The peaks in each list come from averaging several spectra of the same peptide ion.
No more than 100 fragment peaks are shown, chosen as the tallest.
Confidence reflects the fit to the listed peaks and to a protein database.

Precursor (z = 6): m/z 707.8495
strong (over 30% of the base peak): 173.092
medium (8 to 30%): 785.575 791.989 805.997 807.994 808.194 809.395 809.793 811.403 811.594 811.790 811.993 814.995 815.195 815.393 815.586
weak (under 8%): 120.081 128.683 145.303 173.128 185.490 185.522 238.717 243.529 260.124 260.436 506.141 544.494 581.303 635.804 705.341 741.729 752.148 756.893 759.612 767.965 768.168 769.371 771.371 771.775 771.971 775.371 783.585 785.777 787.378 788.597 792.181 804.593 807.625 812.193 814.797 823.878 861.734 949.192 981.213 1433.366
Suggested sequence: LTVDKSRWQQGNVFSC[Carbamidomethyl]SVMHEALHNHYTQKSLSLSPG
Confidence: low
Runners-up: nothing close
Annotation: 173.092 [y2], 756.893 [b13(2+)], 260.124 [y3], 120.081 [imm. F], 861.734 [y23(3+)]

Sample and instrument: Ion dissociation was performed by HCD.